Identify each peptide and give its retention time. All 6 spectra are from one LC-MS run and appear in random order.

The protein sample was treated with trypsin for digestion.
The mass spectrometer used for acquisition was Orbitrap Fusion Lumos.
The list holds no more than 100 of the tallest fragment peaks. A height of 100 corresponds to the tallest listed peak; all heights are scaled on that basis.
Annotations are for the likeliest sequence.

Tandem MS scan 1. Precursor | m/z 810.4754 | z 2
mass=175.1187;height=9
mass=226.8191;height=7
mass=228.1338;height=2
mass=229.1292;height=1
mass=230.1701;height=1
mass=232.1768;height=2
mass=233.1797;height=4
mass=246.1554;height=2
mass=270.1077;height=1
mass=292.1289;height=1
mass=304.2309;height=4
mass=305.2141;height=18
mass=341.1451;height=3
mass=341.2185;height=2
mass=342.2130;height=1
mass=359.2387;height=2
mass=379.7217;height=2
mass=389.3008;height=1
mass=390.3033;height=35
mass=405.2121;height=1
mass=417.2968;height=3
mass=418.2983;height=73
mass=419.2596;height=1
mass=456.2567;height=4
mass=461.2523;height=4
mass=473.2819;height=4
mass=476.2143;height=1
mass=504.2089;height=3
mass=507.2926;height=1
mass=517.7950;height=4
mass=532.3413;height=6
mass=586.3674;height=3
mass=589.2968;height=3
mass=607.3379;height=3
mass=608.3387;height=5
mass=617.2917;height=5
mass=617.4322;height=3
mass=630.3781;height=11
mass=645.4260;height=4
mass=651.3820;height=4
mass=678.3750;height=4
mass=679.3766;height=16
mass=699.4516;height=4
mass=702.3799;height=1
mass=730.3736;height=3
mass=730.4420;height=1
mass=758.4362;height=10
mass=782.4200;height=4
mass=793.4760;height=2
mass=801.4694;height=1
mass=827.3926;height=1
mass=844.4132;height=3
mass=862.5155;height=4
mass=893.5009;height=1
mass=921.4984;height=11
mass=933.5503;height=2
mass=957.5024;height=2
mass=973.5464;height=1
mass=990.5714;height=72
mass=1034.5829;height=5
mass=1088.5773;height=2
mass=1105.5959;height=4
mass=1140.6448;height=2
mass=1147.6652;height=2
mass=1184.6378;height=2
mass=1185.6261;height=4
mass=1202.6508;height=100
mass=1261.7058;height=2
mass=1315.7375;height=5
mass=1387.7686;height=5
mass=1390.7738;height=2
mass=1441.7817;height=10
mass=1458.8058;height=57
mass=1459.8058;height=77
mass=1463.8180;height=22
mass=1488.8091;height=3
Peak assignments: 175.12 y1, 228.13 int LN, 229.13 y2-NH3, 246.16 y2, 270.11 int PDG, 292.13 int GAY, 305.21 cleaved tag, 341.15 int PDGA, 341.22 int LLN, 342.21 y3-NH3, 359.24 y3, 390.30 a1, 405.21 int GAYL, 418.30 b1, 456.26 y4-NH3, 473.28 y4, 504.21 int PDGAY, 586.37 y5, 617.29 int PDGAYL, 630.38 b3, 699.45 y6, 730.44 a5, 758.44 b5, 801.47 p-H2O²⁺, 862.52 y7, 893.50 a6, 921.50 b6, 933.55 y8, 973.55 y9-NH3, 990.57 y9, 1034.58 b7, 1088.58 y10-NH3, 1105.60 y10, 1147.67 b8, 1184.64 y11-H2O, 1185.63 y11-NH3, 1202.65 y11, 1261.71 b9
Possible identities: {"[+304.2071]-LPDGAYLLNLAR": "confident"}
Retention time: 86.1 min

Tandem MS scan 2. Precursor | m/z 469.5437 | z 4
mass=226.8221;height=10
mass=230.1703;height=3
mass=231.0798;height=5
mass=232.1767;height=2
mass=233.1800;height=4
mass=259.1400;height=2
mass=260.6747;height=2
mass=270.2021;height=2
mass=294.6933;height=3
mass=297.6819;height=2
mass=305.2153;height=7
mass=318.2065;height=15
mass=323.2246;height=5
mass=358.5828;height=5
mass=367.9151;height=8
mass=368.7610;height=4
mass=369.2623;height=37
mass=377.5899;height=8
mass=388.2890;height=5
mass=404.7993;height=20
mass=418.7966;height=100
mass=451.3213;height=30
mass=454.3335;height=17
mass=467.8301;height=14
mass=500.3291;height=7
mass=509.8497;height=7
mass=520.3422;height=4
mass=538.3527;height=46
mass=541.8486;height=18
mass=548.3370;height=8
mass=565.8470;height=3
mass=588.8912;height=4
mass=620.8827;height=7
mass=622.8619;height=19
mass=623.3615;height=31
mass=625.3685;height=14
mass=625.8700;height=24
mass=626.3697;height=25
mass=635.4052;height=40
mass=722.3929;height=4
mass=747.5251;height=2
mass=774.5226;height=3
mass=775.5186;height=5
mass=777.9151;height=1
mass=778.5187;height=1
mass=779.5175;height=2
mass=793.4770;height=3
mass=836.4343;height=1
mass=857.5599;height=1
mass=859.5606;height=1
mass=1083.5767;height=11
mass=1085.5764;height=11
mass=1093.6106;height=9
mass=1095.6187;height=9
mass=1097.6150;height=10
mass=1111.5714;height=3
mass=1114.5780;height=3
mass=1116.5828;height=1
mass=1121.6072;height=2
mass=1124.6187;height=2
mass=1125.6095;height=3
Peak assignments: 260.67 y2-H2O²⁺, 305.22 cleaved tag, 318.21 y3²⁺, 369.26 b1²⁺, 418.80 b2²⁺, 451.32 y1, 520.34 y2-H2O, 538.35 y2, 541.85 b4²⁺, 620.88 b6²⁺, 635.41 y3, 793.48 y5
Possible identities: {"[+304.2071]-K[+304.2071]VVM[+15.9949]TGPSK[+304.2071]": "confident"}
Retention time: 44.4 min

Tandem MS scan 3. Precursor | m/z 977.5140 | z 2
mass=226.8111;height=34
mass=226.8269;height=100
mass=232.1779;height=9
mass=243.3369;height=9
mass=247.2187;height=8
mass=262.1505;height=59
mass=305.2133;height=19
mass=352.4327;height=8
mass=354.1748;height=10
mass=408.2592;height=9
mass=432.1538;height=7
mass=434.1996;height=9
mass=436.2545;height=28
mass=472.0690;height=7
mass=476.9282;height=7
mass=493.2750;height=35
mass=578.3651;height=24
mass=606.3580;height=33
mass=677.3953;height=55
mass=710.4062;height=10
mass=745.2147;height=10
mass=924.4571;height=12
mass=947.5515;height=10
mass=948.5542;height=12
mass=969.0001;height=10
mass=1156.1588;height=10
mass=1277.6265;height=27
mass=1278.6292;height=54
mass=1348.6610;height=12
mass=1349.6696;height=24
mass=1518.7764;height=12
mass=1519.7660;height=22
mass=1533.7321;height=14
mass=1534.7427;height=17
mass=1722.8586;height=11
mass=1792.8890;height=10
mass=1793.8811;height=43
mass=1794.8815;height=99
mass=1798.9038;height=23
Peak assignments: 262.15 y2, 305.21 cleaved tag, 354.17 int PQQ, 408.26 a1, 434.20 y4, 436.25 b1, 493.28 b2, 578.37 a3, 606.36 b3, 677.40 b4, 924.46 y8, 969.00 p-NH3²⁺, 1277.63 y11, 1348.66 y12, 1518.78 y14
Possible identities: {"[+304.2071]-MGIAPQQMLFVGDSR": "confident"}
Retention time: 82.3 min

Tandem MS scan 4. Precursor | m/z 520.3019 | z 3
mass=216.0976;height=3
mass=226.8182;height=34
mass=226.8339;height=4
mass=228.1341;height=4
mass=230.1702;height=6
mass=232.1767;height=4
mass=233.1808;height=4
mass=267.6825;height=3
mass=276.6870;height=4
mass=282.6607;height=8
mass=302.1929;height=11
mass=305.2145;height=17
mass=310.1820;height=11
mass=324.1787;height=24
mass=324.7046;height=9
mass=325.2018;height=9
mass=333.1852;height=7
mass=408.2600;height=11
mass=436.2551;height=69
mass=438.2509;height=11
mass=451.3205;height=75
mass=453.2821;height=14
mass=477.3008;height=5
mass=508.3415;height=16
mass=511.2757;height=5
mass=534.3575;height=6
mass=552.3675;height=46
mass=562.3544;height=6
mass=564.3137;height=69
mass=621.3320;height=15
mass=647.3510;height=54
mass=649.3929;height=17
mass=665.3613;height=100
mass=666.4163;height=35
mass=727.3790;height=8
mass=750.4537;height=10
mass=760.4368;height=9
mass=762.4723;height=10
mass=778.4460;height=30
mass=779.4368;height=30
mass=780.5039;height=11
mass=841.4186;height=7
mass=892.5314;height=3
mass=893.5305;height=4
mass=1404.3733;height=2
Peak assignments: 305.21 cleaved tag, 408.26 a1, 436.26 b1, 451.32 y1, 508.34 y2, 564.31 b2, 727.38 b3, 841.42 b4
Possible identities: {"[+304.2071]-MQYNPLGK[+304.2071]": "confident"}
Retention time: 64.3 min

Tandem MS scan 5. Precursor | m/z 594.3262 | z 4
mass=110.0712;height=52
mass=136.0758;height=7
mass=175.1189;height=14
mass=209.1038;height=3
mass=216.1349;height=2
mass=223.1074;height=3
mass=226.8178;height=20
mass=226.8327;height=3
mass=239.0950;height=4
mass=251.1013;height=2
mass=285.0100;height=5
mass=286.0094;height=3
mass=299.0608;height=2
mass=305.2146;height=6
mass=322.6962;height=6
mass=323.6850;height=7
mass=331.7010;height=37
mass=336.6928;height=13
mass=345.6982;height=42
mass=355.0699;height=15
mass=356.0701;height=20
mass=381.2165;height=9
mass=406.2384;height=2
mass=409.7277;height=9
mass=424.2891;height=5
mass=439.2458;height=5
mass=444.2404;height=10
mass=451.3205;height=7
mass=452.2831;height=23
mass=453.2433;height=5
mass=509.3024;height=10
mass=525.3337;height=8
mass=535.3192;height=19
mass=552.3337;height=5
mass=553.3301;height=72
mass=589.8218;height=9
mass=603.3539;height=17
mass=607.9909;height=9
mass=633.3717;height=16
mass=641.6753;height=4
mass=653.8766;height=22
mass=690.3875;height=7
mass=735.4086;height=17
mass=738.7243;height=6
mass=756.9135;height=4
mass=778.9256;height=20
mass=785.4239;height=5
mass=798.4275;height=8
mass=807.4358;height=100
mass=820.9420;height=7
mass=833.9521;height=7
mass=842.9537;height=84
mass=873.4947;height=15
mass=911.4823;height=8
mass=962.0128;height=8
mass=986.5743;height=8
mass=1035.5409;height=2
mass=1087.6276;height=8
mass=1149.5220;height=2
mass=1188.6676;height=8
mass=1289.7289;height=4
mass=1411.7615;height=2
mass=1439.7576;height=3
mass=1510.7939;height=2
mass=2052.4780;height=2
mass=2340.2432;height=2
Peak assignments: 110.07 imm H, 136.08 imm Y, 175.12 y1, 209.10 int HA, 223.11 int SY-CO, 251.10 int SY, 305.21 cleaved tag, 336.69 b3-H2O²⁺, 345.70 b3²⁺, 381.22 b4²⁺, 409.73 b5²⁺, 424.29 a1, 444.24 b6-H2O²⁺, 452.28 b1, 453.24 b6²⁺, 525.33 a2, 535.32 b2-H2O, 553.33 b2, 589.82 p-H2O⁴⁺, 603.35 y10²⁺, 607.99 y16³⁺, 633.37 y5, 641.68 y17³⁺, 653.88 y11²⁺, 690.39 b3, 735.41 y12²⁺, 778.93 y13²⁺, 798.43 y14-H2O²⁺, 807.44 y14²⁺, 833.95 y15-H2O²⁺, 842.95 y15²⁺, 873.49 y7-NH3, 911.48 y16²⁺, 962.01 y17²⁺, 986.57 y8-NH3, 1087.63 y9-NH3, 1188.67 y10-NH3, 1289.73 y11-NH3
Possible identities: {"[+304.2071]-FTHAGSYTTTITRPTLFR": "confident"}
Retention time: 64.5 min

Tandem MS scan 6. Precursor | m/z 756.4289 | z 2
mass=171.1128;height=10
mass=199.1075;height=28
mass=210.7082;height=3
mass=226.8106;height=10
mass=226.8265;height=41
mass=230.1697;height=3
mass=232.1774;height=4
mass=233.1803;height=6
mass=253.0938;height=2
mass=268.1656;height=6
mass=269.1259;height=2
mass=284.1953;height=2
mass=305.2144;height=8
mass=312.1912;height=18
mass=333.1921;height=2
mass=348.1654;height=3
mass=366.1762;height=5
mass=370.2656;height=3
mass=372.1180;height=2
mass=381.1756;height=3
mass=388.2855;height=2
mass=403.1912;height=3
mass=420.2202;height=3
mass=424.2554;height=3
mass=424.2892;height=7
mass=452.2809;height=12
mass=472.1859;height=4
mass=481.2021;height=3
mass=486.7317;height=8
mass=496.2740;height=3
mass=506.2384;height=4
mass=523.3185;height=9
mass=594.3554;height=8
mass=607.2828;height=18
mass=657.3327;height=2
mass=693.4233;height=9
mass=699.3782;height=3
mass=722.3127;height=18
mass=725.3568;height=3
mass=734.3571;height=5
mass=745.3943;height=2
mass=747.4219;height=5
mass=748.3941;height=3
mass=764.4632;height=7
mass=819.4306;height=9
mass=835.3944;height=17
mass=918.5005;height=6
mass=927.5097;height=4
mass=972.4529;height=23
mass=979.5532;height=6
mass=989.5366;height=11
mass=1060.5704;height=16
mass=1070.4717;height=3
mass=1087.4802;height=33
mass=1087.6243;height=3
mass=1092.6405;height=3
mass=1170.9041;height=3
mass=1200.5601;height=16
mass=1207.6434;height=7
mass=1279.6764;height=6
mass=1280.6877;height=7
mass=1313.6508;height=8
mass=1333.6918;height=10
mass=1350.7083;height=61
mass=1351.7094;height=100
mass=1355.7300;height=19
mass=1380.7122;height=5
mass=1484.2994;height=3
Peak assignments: 305.21 cleaved tag, 333.19 y3, 403.19 y4-NH3, 420.22 y4, 424.29 a1, 452.28 b1, 523.32 b2, 594.36 b3, 693.42 b4, 747.42 p-H2O²⁺, 748.39 y7, 764.46 b5, 819.43 y8, 918.50 y9, 979.55 b7, 989.54 y10, 1060.57 y11, 1092.64 b8
Possible identities: {"[+304.2071]-FAAVATNLSTGR": "confident"}
Retention time: 66.2 min